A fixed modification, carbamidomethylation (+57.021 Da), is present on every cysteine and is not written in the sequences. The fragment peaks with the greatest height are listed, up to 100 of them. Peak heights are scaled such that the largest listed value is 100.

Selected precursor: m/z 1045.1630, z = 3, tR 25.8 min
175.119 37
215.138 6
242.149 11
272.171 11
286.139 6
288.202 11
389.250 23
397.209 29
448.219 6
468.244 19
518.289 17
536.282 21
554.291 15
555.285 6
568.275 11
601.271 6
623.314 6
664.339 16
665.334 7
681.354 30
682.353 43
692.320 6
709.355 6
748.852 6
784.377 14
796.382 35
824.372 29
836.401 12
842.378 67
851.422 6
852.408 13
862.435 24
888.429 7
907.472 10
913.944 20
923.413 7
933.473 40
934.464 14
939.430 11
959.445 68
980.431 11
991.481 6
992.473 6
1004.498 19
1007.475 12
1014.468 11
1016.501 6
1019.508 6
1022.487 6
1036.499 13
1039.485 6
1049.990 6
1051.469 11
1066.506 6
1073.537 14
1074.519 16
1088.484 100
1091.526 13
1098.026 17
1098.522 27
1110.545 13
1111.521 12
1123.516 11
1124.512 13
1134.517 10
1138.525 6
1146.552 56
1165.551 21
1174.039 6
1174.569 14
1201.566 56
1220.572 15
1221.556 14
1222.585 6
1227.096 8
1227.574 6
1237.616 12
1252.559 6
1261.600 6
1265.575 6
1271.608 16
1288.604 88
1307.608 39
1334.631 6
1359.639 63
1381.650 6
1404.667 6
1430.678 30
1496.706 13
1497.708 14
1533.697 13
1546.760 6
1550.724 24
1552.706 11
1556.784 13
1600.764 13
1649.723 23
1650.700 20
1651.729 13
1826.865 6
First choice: AGGGPTLQCPPPSSPEK[Acetyl]AASLEYDYETIR, probability 99%
Mass error: -1.2 ppm
Protein match: Membrane-bound acylglycerophosphatidylinositol O-acyltransferase MBOAT7 (MBOAT7, Q96N66)
Organism: Homo sapiens
Peak identities:
* 175.119 = y1
* 215.138 = TL internal
* 242.149 = LQ internal
* 288.202 = y2
* 389.250 = y3
* 397.209 = PEK[Acetyl] internal
* 468.244 = PEK[Acetyl]A internal
* 518.289 = y4
* 536.282 = b7-H2O
* 554.291 = b7
* 664.339 = b8-H2O
* 681.354 = y5
* 682.353 = b8
* 796.382 = y6
* 824.372 = b9-H2O
* 842.378 = b9
* 852.408 = b17²⁺
* 913.944 = y15²⁺
* 939.430 = b10
* 959.445 = y7
* 1039.485 = parent-NH3³⁺
* 1088.484 = y8
* 1098.026 = y19²⁺
* 1098.522 = y19²⁺+i
* 1146.552 = y20²⁺
* 1201.566 = y9
* 1220.572 = b13
* 1288.604 = y10
* 1307.608 = b14
* 1359.639 = y11
* 1404.667 = b15
* 1430.678 = y12
* 1533.697 = b16
* 1826.865 = y15

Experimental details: Organism of origin: Homo sapiens. Conditions of this sample: run type: fraction series; strain: Jurkat; material: cell lysate; extract: ubiquitinated peptides (COFRADIC enrichment); method: Q Exactive. For digestion, trypsin was used. Fragmentation was done with HCD.